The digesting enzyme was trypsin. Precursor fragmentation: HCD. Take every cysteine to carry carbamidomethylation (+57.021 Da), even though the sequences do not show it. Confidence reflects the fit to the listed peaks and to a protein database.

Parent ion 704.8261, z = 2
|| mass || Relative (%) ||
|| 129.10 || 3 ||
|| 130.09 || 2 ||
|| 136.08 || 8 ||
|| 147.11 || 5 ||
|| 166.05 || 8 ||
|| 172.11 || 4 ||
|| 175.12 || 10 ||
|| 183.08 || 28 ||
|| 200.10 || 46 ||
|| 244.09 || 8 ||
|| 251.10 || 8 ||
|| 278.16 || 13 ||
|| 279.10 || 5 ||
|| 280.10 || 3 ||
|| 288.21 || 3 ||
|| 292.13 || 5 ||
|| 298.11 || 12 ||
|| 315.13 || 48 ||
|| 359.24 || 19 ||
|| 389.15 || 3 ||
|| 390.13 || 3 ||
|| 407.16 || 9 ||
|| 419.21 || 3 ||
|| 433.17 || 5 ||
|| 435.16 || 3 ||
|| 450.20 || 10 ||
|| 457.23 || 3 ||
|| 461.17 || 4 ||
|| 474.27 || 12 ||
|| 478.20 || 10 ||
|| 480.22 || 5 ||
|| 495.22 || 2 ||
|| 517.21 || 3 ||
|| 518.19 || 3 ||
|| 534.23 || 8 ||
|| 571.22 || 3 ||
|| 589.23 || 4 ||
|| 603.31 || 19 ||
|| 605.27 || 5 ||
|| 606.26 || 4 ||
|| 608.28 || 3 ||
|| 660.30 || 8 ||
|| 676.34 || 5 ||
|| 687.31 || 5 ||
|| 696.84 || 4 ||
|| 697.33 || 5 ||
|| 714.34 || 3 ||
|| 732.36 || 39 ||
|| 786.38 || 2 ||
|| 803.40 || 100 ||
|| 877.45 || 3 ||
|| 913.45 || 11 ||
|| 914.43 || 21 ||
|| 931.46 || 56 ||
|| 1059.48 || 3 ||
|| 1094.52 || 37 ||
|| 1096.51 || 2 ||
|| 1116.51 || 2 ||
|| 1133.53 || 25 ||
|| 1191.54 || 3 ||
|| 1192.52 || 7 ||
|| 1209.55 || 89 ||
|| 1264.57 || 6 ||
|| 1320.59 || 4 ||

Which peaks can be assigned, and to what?
Imm-Y at 136.08, a2 at 172.11, y1 at 175.12, b2-NH3 at 183.08, b2 at 200.10, QD internal at 244.09, DY-CO internal at 251.10, DY internal at 279.10, y2 at 288.21, YQ internal at 292.13, b3-NH3 at 298.11, b3 at 315.13, y3 at 359.24, QDY internal at 407.16, a4 at 450.20, y8-H2O++ at 457.23, b4-NH3 at 461.17, y4 at 474.27, b4 at 478.20, b5-NH3 at 589.23, y5 at 603.31, y10++ at 605.27, b5 at 606.26, y11-H2O++ at 660.30, y6-H2O at 714.34, y6 at 732.36, y7-NH3 at 786.38, y7 at 803.40, y8-H2O at 913.45, y8-NH3 at 914.43, y8 at 931.46, y9 at 1094.52, y10-H2O at 1191.54, y10-NH3 at 1192.52, y10 at 1209.55, y11-NH3 at 1320.59

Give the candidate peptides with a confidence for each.
AQDYQAEQ[Deamidated]DALR (firm, 99%)

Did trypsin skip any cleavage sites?
Missed cleavages: none.

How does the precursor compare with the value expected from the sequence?
The mass error is +7.8 ppm, as the calculated m/z is 704.8206.

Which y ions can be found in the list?
y1, y2, y3, y4, y5, y6, y7, y8, y9 and y10.

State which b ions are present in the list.
b2, b3, b4 and b5.